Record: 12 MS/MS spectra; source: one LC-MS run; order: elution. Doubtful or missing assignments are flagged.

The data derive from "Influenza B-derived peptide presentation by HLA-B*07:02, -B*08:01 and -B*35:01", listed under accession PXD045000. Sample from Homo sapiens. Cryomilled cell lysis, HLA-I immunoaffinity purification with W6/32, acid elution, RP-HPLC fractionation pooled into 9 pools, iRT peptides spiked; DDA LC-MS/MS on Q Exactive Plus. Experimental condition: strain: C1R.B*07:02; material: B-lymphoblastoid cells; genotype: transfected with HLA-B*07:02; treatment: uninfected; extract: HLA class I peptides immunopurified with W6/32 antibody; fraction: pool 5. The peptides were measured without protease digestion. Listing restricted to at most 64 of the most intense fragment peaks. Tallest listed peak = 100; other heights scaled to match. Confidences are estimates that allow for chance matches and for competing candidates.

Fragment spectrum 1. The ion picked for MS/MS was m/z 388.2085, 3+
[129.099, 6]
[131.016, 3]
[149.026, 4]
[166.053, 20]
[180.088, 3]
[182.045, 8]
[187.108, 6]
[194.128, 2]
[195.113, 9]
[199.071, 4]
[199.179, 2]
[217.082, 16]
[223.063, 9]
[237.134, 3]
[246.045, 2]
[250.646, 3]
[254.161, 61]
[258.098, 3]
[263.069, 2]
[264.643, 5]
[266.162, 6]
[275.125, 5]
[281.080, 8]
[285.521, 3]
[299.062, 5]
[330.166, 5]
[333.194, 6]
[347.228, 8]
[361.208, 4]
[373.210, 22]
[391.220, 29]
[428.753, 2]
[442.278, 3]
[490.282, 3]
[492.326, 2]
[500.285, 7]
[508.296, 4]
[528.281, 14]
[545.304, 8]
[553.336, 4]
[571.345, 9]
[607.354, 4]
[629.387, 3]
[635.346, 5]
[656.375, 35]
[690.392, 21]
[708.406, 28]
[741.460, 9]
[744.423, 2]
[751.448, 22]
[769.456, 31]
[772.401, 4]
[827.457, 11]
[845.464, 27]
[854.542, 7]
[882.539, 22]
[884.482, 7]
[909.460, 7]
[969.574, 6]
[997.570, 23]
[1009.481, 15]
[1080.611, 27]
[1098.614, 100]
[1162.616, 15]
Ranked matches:
  RPHHKILDM[Oxidation] - 99%
Mods: oxidation on M9 | Chemical formula: C50H83N17O13S | Backbone bonds with an ion: 7 of 8 | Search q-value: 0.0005 | Protein: RNA cytosine C(5)-methyltransferase NSUN2 (NSUN2, Q08J23) | Precursor neutral mass: 1161.604 Da
Annotation:
| m/z | ion |
|---|---|
| 254.161 | b2 |
| 656.375 | b5 |
| 769.456 | b6 |
| 391.220 | b3 |
| 708.406 | y6-CH4SO |
| 845.464 | y7-CH4SO |
| 997.570 | b8 |
| 373.210 | b3-H2O |
| 751.448 | b6-H2O |
| 882.539 | b7 |
| 166.053 | y1 |
| 217.082 | y2-CH4SO |
| 1162.616 | precursor |
| 528.281 | b4 |
| 571.345 | y5-CH4SO |
| 741.460 | a6 |
| 281.080 | y2 |
| 909.460 | y7 |
| 500.285 | a4 |
| 854.542 | a7 |
| 187.108 | b3-H2O^2+ |
| 266.162 | internal-HK |
| 969.574 | a8 |
| 264.643 | b4^2+ |
| 330.166 | y3-CH4SO |
| 635.346 | y5 |
| 275.125 | internal-HH |
| 772.401 | y6 |
| 490.282 | b8-H2O^2+ |
| 237.134 | b2-NH3 |
| 492.326 | internal-HKIL |
| 263.069 | y2-H2O |

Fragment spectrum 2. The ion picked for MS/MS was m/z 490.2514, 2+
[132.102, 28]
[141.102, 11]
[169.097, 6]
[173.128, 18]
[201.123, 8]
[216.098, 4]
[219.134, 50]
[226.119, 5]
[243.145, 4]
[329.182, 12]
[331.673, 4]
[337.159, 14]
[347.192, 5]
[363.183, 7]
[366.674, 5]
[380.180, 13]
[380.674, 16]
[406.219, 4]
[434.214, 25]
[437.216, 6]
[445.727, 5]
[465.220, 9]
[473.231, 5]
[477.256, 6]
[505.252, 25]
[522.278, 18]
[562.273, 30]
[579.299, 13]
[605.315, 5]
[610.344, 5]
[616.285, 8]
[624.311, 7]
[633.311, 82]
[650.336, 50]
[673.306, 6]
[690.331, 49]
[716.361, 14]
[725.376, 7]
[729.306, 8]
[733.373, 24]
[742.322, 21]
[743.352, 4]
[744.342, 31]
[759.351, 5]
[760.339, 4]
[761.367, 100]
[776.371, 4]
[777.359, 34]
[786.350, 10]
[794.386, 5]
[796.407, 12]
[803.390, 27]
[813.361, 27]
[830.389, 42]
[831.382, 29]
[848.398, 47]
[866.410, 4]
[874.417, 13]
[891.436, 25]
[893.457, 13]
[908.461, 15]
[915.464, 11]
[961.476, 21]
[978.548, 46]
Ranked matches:
  APQHAQQSI - 99%
Mods: none | Chemical formula: C41H66N14O14 | Backbone bonds with an ion: 7 of 8 | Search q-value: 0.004 | Protein: Cyclin-A2 (CCNA2, P20248) | Precursor neutral mass: 978.488 Da
Annotation:
| m/z | ion |
|---|---|
| 761.367 | b7 |
| 633.311 | b6 |
| 219.134 | y2 |
| 690.331 | internal-PQHAQQ |
| 848.398 | b8 |
| 830.389 | b8-H2O |
| 744.342 | b7-NH3 |
| 562.273 | internal-PQHAQ |
| 132.102 | y1 |
| 434.214 | b4 |
| 891.436 | y8-NH3 |
| 505.252 | b5 |
| 733.373 | a7 |
| 908.461 | y8 |
| 337.159 | internal-QHA |
| 329.182 | y3-H2O |
| 141.102 | a2 |
| 465.220 | internal-QHAQ |
| 616.285 | b6-NH3 |
| 201.123 | y2-H2O |
| 169.097 | b2 |
| 477.256 | a5 |
| 605.315 | a6 |
| 226.119 | internal-PQ |
| 445.727 | y8-H2O^2+ |
| 794.386 | y7-NH3 |
| 347.192 | y3 |
| 743.352 | b7-H2O |
| 216.098 | internal-QS |
| 406.219 | a4 |

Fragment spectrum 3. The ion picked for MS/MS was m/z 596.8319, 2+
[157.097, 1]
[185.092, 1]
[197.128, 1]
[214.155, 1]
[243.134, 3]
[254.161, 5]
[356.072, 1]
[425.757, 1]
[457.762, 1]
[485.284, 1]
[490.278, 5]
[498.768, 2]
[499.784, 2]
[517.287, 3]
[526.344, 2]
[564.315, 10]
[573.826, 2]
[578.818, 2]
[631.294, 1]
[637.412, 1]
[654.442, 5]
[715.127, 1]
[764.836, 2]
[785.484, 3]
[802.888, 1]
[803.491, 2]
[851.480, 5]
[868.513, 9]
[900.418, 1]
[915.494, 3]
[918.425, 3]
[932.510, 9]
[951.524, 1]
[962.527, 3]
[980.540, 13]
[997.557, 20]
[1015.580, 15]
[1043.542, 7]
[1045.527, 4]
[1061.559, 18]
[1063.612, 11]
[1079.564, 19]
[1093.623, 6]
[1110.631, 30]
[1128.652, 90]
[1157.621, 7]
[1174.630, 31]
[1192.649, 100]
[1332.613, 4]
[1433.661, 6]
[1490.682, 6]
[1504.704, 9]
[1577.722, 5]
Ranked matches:
  QIRKKMM[Oxidation]EI - 80%
  QIRKKM[Oxidation]MEI - 10%
The fragments leave the site open.
Protein: Small ribosomal subunit protein eS1 (RPS3A, P61247) | Precursor neutral mass: 1191.649 Da
Annotation for the leading candidate:
| m/z | ion |
|---|---|
| 1192.649 | precursor |
| 997.557 | b8-CH4SO |
| 1061.559 | b8 |
| 932.510 | b7 |
| 1043.542 | b8-H2O |
| 654.442 | b5 |
| 243.134 | y2-H2O |
| 785.484 | b6 |
| 915.494 | b7-NH3 |
| 526.344 | b4 |
| 457.762 | b7-H2O^2+ |
| 637.412 | b5-NH3 |
| 214.155 | a2 |
| 951.524 | y7 |

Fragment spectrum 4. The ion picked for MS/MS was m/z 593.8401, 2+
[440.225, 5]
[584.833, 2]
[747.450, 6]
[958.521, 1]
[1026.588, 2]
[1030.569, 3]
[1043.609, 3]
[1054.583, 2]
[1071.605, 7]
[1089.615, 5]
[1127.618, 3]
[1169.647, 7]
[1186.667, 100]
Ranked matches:
  RPADKRSFIP - 90%
Mods: none | Chemical formula: C53H87N17O14 | Backbone bonds with an ion: 4 of 9 | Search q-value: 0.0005 | Protein: Ribosome biogenesis protein BOP1 (BOP1, Q14137) | Precursor neutral mass: 1185.666 Da
Annotation:
| m/z | ion |
|---|---|
| 1186.667 | precursor |
| 1071.605 | b9 |
| 747.450 | y6 |
| 440.225 | b4 |
| 1030.569 | y9 |
| 1043.609 | a9 |
| 1054.583 | b9-NH3 |
| 584.833 | precursor-H2O^2+ |
| 958.521 | b8 |

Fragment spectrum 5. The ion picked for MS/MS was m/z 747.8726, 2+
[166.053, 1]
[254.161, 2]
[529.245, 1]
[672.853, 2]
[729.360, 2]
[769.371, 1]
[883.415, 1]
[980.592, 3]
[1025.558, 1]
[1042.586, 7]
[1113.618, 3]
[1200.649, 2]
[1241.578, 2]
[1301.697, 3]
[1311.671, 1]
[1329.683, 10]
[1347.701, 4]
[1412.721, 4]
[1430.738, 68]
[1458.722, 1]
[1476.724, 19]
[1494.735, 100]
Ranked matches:
  RPRAVYAVEASEM[Oxidation] - 90%
Mods: oxidation on M13 | Chemical formula: C63H103N19O21S | Backbone bonds with an ion: 5 of 12 | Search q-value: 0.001 | Protein: Protein arginine N-methyltransferase 2 (PRMT2, P55345) | Precursor neutral mass: 1493.731 Da
Annotation:
| m/z | ion |
|---|---|
| 1494.735 | precursor |
| 1329.683 | b12 |
| 1042.586 | b9 |
| 1301.697 | a12 |
| 1113.618 | b10 |
| 1200.649 | b11 |
| 254.161 | b2 |
| 1241.578 | y11 |
| 1311.671 | b12-H2O |
| 1025.558 | b9-NH3 |
| 166.053 | y1 |

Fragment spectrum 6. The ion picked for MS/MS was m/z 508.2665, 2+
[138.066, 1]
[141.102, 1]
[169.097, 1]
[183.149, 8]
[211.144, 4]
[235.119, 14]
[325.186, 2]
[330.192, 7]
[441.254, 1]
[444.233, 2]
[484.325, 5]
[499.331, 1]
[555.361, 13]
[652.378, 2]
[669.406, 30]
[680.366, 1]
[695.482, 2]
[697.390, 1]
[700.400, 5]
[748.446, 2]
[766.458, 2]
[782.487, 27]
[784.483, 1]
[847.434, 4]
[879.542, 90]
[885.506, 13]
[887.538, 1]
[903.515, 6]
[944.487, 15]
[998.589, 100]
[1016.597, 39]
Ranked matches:
  APM[Oxidation]SEPRVL - 90%
Mods: oxidation on M3 | Chemical formula: C43H74N12O14S | Backbone bonds with an ion: 4 of 8 | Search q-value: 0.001 | Protein: Kelch-like protein 26 (KLHL26, Q53HC5) | Precursor neutral mass: 1014.518 Da
Annotation:
| m/z | ion |
|---|---|
| 944.487 | y8 |
| 700.400 | y6 |
| 484.325 | y4 |
| 847.434 | y7 |
| 141.102 | a2 |
| 169.097 | b2 |
Probably co-isolated: HPINPRVAL [z=2] - b2 235.119, y5 555.361, y6 669.406, y7 782.487, y8 879.542, b8 885.506

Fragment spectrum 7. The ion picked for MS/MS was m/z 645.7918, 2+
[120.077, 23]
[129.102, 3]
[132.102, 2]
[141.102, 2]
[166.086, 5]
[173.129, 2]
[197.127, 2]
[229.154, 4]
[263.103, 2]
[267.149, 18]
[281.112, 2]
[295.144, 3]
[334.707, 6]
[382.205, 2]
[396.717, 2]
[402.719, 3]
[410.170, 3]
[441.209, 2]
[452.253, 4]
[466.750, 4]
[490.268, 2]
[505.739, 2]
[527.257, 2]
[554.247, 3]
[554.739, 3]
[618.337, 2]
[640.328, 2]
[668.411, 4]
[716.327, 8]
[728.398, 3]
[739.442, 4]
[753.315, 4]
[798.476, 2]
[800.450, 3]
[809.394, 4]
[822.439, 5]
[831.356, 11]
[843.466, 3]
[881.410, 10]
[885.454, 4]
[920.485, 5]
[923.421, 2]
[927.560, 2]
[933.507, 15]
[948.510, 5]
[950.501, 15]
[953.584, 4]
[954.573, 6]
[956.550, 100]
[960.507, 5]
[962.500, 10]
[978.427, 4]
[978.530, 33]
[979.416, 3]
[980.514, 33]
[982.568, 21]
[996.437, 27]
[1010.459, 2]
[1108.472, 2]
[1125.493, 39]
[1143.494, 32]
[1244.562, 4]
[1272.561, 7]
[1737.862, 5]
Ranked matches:
  FFDKRDNSDF - 99%
Mods: none | Chemical formula: C58H79N15O19 | Backbone bonds with an ion: 6 of 9 | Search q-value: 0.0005 | Protein: Eukaryotic translation initiation factor 3 subunit D (EIF3D, O15371) | Precursor neutral mass: 1289.569 Da
Annotation:
| m/z | ion |
|---|---|
| 1125.493 | b9 |
| 996.437 | y8 |
| 267.149 | a2 |
| 881.410 | y7 |
| 166.086 | y1 |
| 753.315 | y6 |
| 978.427 | y8-H2O |
| 809.394 | b6 |
| 295.144 | b2 |
| 979.416 | y8-NH3 |
| 554.247 | b9-H2O^2+ |
| 410.170 | b3 |
| 554.739 | b9-NH3^2+ |
| 281.112 | y2 |
| 441.209 | y7^2+ |
| 1108.472 | b9-NH3 |
| 1010.459 | b8 |
| 505.739 | b8^2+ |
| 263.103 | y2-H2O |

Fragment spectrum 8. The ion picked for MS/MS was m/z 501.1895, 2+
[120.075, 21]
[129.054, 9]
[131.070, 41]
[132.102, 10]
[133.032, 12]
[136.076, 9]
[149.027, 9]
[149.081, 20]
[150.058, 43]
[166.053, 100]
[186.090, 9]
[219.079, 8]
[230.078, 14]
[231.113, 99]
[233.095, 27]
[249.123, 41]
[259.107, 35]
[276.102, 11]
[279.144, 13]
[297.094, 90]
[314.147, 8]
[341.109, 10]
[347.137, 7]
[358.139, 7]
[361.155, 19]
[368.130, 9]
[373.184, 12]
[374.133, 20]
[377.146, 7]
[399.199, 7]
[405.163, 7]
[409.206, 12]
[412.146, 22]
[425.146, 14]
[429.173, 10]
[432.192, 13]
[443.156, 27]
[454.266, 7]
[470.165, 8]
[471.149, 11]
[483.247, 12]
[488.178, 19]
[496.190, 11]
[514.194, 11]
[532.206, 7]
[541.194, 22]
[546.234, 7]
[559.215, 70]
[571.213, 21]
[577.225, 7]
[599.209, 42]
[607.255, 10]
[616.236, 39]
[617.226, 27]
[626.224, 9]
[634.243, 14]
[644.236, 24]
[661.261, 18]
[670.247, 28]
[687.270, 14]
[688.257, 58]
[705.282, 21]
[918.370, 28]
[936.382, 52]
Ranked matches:
  EFDNAGAMM[Oxidation] - 60%
  EFDNAGAM[Oxidation]M - 40%
The fragments leave the site open.
Precursor neutral mass: 1000.364 Da
Annotation for the leading candidate:
| m/z | ion |
|---|---|
| 166.053 | y1 |
| 297.094 | y2 |
| 559.215 | b5-H2O |
| 688.257 | b7-NH3 |
| 249.123 | a2 |
| 616.236 | b6-H2O |
| 259.107 | b2-H2O |
| 617.226 | b6-NH3 |
| 233.095 | y2-CH4SO |
| 705.282 | b7 |
| 374.133 | b3-H2O |
| 361.155 | y4-CH4SO |
| 488.178 | b4-H2O |
| 661.261 | y7-CH4SO |
| 230.078 | internal-DN |
| 634.243 | b6 |
| 687.270 | b7-H2O |
| 432.192 | y5-CH4SO |
| 496.190 | y5 |
| 368.130 | y3 |
| 314.147 | internal-NAGA |
| 577.225 | b5 |
| 377.146 | internal-FDN |
| 546.234 | y6-CH4SO |

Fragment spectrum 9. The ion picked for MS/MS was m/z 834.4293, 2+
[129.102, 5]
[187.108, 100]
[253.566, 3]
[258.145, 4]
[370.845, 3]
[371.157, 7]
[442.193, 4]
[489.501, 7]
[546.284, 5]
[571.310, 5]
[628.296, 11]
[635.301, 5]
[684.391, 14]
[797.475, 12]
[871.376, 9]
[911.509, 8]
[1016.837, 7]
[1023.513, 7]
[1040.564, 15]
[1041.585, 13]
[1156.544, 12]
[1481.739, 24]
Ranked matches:
  IKDDVILNEPSADAPA - 90%
Mods: none | Chemical formula: C72H118N18O27 | Backbone bonds with an ion: 7 of 15 | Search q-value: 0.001 | Protein: Integral membrane protein 2B (ITM2B, Q9Y287) | Precursor neutral mass: 1666.844 Da
Annotation:
| m/z | ion |
|---|---|
| 187.108 | y2 |
| 1481.739 | b14 |
| 1040.564 | b9 |
| 684.391 | b6 |
| 797.475 | b7 |
| 628.296 | y7 |
| 871.376 | y9 |
| 911.509 | b8 |
| 371.157 | internal-PSAD |
| 571.310 | b5 |
| 442.193 | internal-PSADA |
| 258.145 | y3 |

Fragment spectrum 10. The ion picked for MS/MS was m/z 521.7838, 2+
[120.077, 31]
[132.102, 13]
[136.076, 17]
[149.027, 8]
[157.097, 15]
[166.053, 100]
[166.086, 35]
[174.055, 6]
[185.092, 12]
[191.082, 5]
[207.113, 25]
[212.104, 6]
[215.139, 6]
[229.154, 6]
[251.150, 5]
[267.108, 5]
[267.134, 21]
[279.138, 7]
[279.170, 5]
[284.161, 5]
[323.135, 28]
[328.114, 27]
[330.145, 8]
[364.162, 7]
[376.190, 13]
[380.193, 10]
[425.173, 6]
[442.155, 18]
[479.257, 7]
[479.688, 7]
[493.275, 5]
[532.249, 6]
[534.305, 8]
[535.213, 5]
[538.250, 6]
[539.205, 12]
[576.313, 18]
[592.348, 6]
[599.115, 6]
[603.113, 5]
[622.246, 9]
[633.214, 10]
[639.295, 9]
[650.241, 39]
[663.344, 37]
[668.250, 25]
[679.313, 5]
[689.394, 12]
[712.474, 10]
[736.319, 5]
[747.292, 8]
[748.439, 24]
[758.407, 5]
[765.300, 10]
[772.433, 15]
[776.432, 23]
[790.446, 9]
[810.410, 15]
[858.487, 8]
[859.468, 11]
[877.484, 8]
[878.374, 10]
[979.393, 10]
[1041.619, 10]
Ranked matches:
  SPVLHELTF - 99%
Mods: none | Chemical formula: C49H75N11O14 | Backbone bonds with an ion: 6 of 8 | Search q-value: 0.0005 | Protein: Syntaxin-binding protein 1 (STXBP1, P61764) | Precursor neutral mass: 1041.553 Da
Annotation:
| m/z | ion |
|---|---|
| 663.344 | b6 |
| 166.086 | y1 |
| 748.439 | a7 |
| 776.432 | b7 |
| 267.134 | y2 |
| 576.313 | internal-PVLHE |
| 157.097 | a2 |
| 185.092 | b2 |
| 859.468 | b8-H2O |
| 380.193 | internal-LHE |
| 858.487 | y7 |
| 534.305 | b5 |
| 877.484 | b8 |
| 758.407 | b7-H2O |
| 493.275 | internal-LHEL |
| 284.161 | b3 |

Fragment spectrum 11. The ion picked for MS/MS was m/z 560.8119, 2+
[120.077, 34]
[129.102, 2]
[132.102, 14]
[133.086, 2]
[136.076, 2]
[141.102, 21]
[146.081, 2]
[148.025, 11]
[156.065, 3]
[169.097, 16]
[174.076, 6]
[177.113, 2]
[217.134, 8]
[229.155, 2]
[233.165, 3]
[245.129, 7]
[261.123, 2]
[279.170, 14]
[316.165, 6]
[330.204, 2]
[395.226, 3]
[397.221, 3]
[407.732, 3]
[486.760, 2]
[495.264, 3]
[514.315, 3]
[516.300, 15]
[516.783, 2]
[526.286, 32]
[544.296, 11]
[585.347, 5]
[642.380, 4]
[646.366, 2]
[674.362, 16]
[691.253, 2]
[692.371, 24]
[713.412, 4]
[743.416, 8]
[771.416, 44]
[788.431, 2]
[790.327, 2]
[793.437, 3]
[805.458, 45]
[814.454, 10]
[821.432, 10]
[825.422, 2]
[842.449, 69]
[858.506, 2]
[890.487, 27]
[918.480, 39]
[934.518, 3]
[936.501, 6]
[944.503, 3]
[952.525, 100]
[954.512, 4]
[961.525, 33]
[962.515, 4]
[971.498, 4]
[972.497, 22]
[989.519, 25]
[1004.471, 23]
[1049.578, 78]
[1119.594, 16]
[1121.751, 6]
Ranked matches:
  APFLRQEFI - 99%
Mods: none | Chemical formula: C54H81N13O13 | Backbone bonds with an ion: 8 of 8 | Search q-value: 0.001 | Protein: Probable ATP-dependent RNA helicase DDX27 (DDX27, Q96GQ7) | Precursor neutral mass: 1119.609 Da
Annotation:
| m/z | ion |
|---|---|
| 952.525 | y7 |
| 1049.578 | y8 |
| 842.449 | b7 |
| 805.458 | y6 |
| 771.416 | internal-PFLRQE |
| 961.525 | a8 |
| 989.519 | b8 |
| 692.371 | y5 |
| 972.497 | b8-NH3 |
| 141.102 | a2 |
| 674.362 | y5-H2O |
| 169.097 | b2 |
| 279.170 | y2 |
| 132.102 | y1 |
| 814.454 | a7 |
| 217.134 | internal-PF-CO |
| 245.129 | internal-PF |
| 316.165 | b3 |
| 585.347 | b5 |
| 713.412 | b6 |
| 495.264 | b8^2+ |
| 514.315 | internal-PFLR |
| 934.518 | y7-H2O |
| 788.431 | y6-NH3 |
| 825.422 | b7-NH3 |
| 516.783 | y8-NH3^2+ |

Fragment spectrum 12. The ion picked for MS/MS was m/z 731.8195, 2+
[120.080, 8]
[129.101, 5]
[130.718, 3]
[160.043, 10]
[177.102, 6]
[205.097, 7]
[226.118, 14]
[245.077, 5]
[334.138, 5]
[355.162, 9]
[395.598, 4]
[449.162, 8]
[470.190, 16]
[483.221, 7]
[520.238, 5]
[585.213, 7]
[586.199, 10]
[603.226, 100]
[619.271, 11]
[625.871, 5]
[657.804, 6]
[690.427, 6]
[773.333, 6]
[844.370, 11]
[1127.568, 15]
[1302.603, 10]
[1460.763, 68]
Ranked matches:
  GFEDVAIGAPQEDD - 90%
Mods: none | Chemical formula: C62H91N15O26 | Backbone bonds with an ion: 5 of 13 | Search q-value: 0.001 | Protein: Integrin alpha-4 (ITGA4, P13612) | Precursor neutral mass: 1461.624 Da
Annotation:
| m/z | ion |
|---|---|
| 603.226 | y5 |
| 470.190 | internal-PQED |
| 226.118 | internal-PQ |
| 619.271 | b6 |
| 844.370 | y8 |
| 586.199 | y5-NH3 |
| 355.162 | internal-PQE |
| 120.080 | F immonium |
| 449.162 | b4 |
| 205.097 | b2 |
| 585.213 | y5-H2O |
| 177.102 | a2 |
| 245.077 | internal-ED |
| 334.138 | b3 |